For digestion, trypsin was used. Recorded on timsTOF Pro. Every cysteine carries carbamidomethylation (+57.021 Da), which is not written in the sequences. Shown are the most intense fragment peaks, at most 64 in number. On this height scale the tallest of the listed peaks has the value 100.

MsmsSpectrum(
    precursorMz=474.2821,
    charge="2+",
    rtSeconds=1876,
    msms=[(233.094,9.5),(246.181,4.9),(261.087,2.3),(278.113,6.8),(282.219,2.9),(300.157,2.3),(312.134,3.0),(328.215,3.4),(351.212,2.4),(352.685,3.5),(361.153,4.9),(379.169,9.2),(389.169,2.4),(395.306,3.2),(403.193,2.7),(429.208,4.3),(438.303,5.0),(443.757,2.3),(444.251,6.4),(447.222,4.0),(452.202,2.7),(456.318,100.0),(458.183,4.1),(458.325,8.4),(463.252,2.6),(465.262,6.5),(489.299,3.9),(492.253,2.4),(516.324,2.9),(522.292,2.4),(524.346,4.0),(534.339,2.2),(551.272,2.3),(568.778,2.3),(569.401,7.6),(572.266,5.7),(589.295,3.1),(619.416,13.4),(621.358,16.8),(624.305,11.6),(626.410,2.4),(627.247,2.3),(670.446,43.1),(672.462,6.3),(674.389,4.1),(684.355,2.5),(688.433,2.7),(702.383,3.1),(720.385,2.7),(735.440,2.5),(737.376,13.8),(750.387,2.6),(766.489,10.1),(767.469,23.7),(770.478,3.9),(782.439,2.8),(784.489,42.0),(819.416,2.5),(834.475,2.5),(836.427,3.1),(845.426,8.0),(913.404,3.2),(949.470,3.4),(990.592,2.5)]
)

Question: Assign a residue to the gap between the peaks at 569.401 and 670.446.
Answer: The gap is 101.045, which matches threonine (T), residue mass 101.048.

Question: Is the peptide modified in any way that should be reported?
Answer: No.

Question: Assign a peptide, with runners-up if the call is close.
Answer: YNTIPLVK, confident

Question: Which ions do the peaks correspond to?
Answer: 246.181 y(2) | 261.087 b(2)-NH3 | 278.113 b(2) | 361.153 b(3)-H2O | 456.318 y(4) | 492.253 b(4) | 569.401 y(5) | 572.266 b(5)-NH3 | 589.295 b(5) | 670.446 y(6) | 674.389 a(6) | 702.383 b(6) | 766.489 y(7)-H2O | 767.469 y(7)-NH3 | 784.489 y(7)

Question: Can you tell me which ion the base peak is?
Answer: The peak at m/z 456.318 is assigned to y(4), which represents the last 4 residues (PLVK), charge 1+.

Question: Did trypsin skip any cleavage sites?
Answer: Count: 0.

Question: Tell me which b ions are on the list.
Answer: b2, b4, b5 and b6.